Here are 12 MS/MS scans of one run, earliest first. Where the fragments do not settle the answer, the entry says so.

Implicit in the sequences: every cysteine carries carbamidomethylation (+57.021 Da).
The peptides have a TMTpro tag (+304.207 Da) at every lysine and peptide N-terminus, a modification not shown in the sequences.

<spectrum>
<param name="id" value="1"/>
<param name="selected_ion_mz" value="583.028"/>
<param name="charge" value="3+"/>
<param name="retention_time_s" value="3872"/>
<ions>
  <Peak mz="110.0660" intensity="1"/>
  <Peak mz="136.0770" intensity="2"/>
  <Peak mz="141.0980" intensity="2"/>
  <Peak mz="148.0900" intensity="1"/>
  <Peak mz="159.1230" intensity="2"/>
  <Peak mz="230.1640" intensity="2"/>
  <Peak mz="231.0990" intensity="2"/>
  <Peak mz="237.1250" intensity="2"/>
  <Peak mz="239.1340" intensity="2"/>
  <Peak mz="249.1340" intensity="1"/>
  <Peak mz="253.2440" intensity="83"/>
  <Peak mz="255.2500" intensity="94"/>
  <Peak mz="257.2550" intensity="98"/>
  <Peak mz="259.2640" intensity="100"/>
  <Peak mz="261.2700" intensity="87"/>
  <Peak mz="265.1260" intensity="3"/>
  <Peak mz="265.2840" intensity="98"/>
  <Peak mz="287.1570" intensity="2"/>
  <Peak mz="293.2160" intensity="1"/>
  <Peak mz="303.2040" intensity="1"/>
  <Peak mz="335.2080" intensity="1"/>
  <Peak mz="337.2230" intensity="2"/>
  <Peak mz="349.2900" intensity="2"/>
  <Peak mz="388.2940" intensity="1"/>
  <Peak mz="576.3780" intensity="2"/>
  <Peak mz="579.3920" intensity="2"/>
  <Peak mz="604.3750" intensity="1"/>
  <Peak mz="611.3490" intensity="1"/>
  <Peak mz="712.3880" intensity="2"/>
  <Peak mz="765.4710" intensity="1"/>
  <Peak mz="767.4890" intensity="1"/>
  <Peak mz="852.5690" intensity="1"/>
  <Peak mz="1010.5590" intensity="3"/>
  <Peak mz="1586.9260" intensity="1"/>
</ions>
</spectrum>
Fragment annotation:
ion	m/z
y2	611.3490
y3	712.3880
y6	1010.5590
Best candidate: KANLTCK
Confidence in the match: 90%
Backbone bonds with an ion: 3 of 6

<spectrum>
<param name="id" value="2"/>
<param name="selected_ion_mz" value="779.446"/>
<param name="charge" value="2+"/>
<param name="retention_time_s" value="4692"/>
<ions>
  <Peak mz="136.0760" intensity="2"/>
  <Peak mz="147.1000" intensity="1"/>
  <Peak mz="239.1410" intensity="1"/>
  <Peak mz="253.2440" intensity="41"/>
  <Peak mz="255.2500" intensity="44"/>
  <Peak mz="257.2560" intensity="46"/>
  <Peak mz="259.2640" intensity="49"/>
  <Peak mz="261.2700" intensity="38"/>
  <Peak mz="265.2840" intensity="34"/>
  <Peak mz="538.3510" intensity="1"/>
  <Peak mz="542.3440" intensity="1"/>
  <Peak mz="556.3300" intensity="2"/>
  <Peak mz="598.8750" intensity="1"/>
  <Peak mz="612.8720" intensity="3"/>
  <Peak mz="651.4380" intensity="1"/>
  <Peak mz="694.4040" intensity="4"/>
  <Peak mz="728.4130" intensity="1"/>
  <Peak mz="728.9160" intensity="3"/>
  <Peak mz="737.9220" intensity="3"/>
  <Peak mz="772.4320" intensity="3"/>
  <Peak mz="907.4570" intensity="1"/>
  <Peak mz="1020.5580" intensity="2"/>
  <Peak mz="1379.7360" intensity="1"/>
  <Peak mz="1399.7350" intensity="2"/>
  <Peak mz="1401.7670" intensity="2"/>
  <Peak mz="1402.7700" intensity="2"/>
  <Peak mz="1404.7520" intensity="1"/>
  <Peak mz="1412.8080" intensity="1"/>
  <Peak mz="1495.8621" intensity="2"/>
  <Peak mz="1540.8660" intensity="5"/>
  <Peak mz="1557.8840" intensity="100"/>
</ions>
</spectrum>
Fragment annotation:
ion	m/z
y2	538.3510
y3	651.4380
b5	907.4570
b6	1020.5580
p	1557.8840
Best candidate: QSLNCLSK
Confidence in the match: 90%
Backbone bonds with an ion: 2 of 7

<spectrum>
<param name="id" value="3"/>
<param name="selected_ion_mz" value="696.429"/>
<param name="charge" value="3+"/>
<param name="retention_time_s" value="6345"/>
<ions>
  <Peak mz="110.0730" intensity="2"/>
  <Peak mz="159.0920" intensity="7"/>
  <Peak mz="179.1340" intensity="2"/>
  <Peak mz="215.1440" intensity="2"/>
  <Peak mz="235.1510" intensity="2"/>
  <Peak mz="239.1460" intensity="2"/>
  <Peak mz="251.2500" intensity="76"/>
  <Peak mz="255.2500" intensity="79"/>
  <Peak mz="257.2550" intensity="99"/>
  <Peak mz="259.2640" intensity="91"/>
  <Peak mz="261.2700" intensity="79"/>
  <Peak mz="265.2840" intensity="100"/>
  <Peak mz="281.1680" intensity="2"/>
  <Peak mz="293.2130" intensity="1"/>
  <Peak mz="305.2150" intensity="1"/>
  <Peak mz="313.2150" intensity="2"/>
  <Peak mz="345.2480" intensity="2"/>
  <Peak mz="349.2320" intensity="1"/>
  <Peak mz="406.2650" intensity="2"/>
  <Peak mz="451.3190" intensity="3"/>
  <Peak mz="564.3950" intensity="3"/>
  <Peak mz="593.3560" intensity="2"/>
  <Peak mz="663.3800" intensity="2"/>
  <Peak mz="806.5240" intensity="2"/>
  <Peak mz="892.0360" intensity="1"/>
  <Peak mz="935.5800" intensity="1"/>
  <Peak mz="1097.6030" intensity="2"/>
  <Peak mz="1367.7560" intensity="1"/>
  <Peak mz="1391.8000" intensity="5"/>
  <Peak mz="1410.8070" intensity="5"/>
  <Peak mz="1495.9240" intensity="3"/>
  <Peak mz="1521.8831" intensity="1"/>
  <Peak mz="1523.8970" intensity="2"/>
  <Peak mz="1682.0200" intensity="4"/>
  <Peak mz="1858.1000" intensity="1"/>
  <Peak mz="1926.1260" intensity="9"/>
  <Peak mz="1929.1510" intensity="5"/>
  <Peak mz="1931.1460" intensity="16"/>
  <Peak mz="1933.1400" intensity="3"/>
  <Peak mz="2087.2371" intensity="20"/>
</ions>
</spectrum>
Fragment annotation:
ion	m/z
y1	451.3190
y2	564.3950
y4	806.5240
y5	935.5800
y8	1495.9240
y9	1682.0200
b1	406.2650
b3	663.3800
b7	1410.8070
b8	1523.8970
W immonium	159.0920
tag ion	305.2150
Best candidate: TWAGKEELLK
Confidence in the match: 90%
Backbone bonds with an ion: 8 of 9

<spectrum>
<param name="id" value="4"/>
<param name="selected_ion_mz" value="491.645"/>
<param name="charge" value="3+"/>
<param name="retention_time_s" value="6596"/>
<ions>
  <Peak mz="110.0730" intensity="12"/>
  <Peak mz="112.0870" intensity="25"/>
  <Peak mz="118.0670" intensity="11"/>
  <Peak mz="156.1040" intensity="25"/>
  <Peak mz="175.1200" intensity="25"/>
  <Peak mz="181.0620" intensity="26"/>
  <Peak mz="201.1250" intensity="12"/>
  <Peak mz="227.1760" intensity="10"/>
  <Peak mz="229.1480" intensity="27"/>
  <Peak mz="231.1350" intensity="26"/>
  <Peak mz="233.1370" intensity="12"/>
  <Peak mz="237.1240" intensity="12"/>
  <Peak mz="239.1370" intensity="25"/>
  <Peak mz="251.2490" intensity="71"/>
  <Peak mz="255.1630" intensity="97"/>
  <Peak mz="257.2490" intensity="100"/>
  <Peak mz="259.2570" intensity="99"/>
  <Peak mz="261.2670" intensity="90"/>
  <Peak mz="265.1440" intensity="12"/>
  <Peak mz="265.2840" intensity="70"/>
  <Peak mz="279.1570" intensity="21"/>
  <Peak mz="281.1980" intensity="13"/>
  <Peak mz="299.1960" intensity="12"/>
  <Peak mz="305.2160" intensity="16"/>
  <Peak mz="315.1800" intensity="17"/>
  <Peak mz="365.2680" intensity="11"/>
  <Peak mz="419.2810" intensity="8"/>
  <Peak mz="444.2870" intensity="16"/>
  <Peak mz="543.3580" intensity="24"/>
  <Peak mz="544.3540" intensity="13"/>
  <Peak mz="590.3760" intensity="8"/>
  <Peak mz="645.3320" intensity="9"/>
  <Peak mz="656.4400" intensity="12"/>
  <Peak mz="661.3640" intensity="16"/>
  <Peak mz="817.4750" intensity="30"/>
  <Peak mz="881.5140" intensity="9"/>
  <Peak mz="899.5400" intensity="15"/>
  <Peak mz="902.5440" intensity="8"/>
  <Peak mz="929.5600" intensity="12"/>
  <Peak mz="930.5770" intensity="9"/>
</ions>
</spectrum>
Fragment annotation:
ion	m/z
y1	175.1200
y4	444.2870
y5	543.3580
y6	656.4400
y8	899.5400
b4	817.4750
b5	930.5770
y8-H2O	881.5140
R-NH3 immonium	112.0870
Best candidate: RIQDIVGVLR
Confidence in the match: 90%
Backbone bonds with an ion: 5 of 9

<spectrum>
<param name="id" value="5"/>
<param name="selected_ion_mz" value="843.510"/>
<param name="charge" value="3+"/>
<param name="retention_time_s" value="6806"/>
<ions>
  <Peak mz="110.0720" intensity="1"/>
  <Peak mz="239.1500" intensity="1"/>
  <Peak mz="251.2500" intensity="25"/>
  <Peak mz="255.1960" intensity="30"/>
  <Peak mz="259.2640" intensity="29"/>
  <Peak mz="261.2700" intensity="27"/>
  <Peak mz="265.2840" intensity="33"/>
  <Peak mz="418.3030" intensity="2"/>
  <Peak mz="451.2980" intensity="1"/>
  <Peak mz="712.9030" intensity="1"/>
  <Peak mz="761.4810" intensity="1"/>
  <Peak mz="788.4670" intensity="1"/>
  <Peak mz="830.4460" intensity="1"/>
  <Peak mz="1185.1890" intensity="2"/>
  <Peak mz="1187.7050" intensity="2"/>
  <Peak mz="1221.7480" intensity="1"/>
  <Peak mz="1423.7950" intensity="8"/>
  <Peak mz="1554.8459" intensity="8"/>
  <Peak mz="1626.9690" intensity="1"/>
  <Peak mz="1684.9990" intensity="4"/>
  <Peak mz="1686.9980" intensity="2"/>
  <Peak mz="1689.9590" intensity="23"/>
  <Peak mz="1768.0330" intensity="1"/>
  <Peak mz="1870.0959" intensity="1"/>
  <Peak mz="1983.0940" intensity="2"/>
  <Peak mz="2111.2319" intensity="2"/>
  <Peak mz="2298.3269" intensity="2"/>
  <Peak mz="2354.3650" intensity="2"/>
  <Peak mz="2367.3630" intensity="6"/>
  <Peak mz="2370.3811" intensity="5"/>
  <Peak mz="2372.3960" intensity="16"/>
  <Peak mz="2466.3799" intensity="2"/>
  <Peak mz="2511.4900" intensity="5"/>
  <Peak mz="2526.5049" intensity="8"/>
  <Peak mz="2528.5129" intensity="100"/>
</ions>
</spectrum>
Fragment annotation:
ion	m/z
y4	761.4810
y16	2111.2319
b1	418.3030
b4	788.4670
b13	1768.0330
p	2528.5129
Best candidate: LQNQLQGAIVIERPNVK
Confidence in the match: 60%

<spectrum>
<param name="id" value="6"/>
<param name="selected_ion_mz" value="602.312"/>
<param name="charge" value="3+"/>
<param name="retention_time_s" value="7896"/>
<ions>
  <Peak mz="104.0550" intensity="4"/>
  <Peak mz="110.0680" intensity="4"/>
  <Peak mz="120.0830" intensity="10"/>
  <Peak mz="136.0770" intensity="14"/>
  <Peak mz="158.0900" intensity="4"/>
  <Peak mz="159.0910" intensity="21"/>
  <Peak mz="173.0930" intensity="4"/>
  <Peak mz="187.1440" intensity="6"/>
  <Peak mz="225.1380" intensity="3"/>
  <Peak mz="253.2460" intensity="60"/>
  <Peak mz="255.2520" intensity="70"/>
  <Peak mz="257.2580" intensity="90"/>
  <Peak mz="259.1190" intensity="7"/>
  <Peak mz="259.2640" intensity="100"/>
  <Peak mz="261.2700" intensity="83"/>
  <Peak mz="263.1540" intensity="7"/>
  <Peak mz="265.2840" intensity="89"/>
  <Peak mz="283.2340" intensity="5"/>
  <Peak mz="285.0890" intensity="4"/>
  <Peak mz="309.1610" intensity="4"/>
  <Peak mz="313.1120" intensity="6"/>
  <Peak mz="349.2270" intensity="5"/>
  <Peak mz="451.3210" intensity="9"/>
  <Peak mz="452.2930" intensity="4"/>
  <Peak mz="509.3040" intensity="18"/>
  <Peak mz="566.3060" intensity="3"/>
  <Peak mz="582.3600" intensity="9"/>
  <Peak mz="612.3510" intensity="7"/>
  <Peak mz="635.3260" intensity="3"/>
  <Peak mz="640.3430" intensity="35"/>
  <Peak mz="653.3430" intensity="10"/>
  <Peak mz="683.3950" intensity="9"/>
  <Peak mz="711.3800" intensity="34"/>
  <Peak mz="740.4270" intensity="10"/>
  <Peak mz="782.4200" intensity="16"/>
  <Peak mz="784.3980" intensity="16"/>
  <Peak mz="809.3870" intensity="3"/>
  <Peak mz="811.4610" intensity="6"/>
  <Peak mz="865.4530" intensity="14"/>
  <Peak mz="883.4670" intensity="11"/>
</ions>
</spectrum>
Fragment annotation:
ion	m/z
y6	809.3870
b3	566.3060
b4	653.3430
b5	784.3980
b6	883.4670
y1-NH3	158.0900
b4-H2O	635.3260
b6-H2O	865.4530
M immonium	104.0550
Y immonium	136.0770
W immonium	159.0910
Best candidate: SSSSMVLGYWDIR
Confidence in the match: 65%

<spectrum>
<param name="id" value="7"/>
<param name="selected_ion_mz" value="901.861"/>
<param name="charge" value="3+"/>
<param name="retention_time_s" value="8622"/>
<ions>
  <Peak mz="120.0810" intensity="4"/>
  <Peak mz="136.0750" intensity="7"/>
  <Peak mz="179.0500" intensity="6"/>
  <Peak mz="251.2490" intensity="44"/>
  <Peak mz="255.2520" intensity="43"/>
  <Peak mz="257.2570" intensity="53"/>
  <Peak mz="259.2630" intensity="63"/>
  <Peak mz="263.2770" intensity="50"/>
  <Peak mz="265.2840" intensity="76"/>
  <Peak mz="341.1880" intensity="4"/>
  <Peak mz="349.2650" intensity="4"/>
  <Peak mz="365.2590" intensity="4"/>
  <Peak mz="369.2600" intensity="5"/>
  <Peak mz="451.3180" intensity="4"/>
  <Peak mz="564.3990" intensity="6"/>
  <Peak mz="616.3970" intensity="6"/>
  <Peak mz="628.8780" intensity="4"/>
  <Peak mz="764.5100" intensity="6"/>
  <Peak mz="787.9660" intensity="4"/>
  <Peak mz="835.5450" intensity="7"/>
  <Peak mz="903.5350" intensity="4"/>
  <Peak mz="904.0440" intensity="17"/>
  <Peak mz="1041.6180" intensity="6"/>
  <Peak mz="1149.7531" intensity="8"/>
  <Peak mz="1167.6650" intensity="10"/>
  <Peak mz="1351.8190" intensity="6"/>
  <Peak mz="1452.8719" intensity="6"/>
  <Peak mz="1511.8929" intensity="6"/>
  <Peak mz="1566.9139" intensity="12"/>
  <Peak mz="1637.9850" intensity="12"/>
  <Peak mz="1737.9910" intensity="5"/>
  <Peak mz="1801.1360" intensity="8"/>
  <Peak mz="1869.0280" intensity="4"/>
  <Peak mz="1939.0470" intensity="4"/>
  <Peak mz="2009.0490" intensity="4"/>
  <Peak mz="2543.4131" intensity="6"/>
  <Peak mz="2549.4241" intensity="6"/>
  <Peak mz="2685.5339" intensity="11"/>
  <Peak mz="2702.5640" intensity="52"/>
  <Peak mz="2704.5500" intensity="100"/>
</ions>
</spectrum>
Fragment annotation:
ion	m/z
y1	451.3180
y2	564.3990
y4	764.5100
y5	835.5450
b1²⁺	369.2600
b5	1149.7531
b7	1351.8190
b8	1452.8719
b9	1566.9139
b10	1637.9850
b12	1869.0280
b14-H2O	2009.0490
Best candidate: KLALDMATNAACASLLK
Confidence in the match: 90%
Backbone bonds with an ion: 10 of 16

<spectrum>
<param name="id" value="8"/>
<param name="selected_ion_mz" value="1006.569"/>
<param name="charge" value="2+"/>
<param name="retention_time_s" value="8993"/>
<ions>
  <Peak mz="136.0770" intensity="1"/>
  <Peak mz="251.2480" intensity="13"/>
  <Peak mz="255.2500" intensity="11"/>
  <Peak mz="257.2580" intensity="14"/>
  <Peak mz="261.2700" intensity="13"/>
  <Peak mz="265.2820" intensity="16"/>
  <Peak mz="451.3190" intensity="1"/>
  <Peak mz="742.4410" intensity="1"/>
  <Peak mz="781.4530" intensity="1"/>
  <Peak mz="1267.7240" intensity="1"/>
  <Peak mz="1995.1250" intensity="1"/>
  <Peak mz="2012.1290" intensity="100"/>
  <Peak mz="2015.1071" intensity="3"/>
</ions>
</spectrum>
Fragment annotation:
ion	m/z
y1	451.3190
y3	742.4410
b4	781.4530
p	2012.1290
Y immonium	136.0770
Best candidate: ELSFAALSFYQK
Confidence in the match: 90%
Backbone bonds with an ion: 3 of 11

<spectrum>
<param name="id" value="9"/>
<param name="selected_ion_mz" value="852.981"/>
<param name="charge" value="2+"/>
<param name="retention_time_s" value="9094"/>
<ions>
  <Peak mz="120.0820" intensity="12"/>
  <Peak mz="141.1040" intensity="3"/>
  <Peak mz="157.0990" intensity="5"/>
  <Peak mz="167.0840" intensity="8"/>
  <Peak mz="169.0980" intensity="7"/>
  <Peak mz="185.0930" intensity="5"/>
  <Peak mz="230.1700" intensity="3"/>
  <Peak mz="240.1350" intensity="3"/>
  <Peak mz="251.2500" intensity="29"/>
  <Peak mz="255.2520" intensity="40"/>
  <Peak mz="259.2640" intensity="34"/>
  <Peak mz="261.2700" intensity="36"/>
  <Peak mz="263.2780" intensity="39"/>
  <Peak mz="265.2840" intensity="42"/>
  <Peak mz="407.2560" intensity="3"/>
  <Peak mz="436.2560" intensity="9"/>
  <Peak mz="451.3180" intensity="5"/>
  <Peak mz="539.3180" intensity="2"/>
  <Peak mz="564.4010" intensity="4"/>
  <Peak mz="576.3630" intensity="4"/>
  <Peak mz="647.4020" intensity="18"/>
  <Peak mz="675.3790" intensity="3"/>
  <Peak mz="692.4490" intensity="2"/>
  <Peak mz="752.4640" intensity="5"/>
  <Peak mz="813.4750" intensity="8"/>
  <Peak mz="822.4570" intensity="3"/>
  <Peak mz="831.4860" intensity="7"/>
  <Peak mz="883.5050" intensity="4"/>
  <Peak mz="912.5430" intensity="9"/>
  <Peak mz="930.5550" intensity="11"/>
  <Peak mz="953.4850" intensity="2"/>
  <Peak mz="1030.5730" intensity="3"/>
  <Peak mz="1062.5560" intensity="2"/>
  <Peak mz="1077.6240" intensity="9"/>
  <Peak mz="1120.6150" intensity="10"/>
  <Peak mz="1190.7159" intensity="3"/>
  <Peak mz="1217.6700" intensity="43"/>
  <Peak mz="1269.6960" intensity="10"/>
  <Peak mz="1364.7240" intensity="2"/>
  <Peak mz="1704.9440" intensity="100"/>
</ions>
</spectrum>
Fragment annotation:
ion	m/z
y1	451.3180
y2	564.4010
y4	752.4640
y5	883.5050
y6	1030.5730
y9	1269.6960
b1	436.2560
b4	675.3790
b5	822.4570
b6	953.4850
p	1704.9440
F immonium	120.0820
Best candidate: MPAAFMGMLK
Confidence in the match: 90%
Backbone bonds with an ion: 6 of 9

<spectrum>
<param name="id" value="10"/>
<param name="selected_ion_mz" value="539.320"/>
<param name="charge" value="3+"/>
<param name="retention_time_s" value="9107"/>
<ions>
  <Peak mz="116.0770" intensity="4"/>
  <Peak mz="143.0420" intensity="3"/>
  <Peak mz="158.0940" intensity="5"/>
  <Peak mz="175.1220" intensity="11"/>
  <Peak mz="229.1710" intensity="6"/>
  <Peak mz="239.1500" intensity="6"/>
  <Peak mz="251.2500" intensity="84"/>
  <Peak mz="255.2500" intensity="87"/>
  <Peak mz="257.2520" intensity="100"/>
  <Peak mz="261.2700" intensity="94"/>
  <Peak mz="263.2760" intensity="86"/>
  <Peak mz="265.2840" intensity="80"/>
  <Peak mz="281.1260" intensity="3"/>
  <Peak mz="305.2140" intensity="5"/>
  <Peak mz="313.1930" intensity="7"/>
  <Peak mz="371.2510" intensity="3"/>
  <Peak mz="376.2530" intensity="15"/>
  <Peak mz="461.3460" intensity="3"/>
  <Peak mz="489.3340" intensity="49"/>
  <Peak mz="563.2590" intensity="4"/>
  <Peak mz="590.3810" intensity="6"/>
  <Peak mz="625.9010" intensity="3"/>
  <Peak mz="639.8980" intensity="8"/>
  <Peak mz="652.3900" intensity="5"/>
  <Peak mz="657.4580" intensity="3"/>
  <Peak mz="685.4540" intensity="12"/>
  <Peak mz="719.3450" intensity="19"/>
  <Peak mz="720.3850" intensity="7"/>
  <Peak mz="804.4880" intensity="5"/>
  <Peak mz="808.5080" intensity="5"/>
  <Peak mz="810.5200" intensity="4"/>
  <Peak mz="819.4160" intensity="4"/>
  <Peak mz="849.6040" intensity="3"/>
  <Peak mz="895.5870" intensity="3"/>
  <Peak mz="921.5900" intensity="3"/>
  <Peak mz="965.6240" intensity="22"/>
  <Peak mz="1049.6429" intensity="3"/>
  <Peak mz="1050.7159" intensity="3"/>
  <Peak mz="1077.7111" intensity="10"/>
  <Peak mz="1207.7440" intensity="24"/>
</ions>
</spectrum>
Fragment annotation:
ion	m/z
y1	175.1220
y4	563.2590
y6	719.3450
b1	376.2530
b2	489.3340
b4	685.4540
y1-NH3	158.0940
a2	461.3460
a4	657.4580
tag ion	305.2140
Best candidate: AIPVLVGVLCDR
Confidence in the match: 90%
Backbone bonds with an ion: 6 of 11

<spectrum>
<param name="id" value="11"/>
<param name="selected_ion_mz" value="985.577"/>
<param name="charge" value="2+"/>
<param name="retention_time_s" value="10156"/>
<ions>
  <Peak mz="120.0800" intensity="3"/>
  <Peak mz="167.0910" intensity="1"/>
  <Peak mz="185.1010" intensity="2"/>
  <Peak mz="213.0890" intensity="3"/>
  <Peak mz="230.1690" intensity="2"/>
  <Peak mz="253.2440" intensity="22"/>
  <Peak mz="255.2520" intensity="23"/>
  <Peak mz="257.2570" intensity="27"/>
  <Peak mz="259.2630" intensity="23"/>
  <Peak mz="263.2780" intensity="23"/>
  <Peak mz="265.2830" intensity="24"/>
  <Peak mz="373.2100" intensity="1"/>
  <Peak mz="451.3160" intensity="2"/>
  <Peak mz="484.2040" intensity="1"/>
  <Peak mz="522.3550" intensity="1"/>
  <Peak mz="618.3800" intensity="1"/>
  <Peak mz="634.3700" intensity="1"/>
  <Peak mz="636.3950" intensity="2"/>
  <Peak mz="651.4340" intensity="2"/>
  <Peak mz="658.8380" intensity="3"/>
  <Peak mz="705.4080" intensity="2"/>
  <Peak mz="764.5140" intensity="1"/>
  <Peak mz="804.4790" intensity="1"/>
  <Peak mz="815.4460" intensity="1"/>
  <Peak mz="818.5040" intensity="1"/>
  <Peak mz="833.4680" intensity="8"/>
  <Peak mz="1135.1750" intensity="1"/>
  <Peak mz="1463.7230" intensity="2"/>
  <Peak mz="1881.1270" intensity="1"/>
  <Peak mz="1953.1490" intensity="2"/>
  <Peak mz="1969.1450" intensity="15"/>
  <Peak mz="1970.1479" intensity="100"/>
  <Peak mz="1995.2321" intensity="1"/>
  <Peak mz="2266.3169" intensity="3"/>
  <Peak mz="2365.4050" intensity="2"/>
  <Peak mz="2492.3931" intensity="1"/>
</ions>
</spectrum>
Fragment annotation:
ion	m/z
y1	451.3160
y3	651.4340
y4	764.5140
b3	634.3700
b4	705.4080
b5	804.4790
p	1970.1479
Best candidate: VTEAVECLLSLK
Confidence in the match: 90%
Backbone bonds with an ion: 6 of 11
Probable co-eluting peptide: ELASQPDVDGFLVGGASLKPEFVDIINAK/4 at m/z 986.30, with y2 522.3550, b3 618.3800, y3 636.3950, b5 833.4680, b11 1463.7230

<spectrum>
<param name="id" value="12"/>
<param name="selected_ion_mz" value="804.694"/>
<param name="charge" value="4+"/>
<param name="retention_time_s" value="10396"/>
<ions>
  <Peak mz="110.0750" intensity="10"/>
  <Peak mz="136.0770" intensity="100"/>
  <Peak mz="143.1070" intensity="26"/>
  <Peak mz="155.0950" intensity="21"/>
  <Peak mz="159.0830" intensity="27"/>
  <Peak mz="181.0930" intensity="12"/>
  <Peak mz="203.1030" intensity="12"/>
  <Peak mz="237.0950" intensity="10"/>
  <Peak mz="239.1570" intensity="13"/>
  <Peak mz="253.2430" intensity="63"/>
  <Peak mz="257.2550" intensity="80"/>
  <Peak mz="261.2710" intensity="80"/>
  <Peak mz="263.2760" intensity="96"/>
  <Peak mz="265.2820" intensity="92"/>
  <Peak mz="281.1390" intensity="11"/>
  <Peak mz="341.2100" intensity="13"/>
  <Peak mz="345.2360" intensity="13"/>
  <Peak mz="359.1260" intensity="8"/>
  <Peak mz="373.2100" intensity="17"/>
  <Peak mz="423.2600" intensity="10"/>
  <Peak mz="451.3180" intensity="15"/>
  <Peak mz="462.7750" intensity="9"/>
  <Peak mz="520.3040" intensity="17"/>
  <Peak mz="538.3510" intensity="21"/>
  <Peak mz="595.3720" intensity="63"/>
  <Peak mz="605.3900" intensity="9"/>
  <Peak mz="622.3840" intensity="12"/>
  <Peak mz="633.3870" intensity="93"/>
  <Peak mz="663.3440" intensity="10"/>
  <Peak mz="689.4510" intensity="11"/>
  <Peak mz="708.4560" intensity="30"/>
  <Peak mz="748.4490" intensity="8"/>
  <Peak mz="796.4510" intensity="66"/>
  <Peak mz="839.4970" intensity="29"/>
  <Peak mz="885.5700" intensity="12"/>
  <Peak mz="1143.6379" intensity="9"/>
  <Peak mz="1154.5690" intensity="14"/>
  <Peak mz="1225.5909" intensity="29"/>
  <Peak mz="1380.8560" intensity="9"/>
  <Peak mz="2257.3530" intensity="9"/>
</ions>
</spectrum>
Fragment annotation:
ion	m/z
y1	451.3180
y2	538.3510
y3	595.3720
y4	708.4560
y5	839.4970
b2	520.3040
b3	633.3870
b4	796.4510
b7	1154.5690
b8	1225.5909
a3	605.3900
Y immonium	136.0770
Best candidate: TNLYQDDAVTGEAAGLALGLVMLGSK
Confidence in the match: 90%
Backbone bonds with an ion: 10 of 25

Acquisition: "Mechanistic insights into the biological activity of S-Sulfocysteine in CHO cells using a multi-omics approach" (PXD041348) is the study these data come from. The analysed material came from Cricetulus griseus. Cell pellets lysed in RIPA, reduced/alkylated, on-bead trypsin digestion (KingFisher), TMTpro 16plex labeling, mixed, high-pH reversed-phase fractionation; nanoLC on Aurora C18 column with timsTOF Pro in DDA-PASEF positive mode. Digest: trypsin. The data come from timsTOF Pro.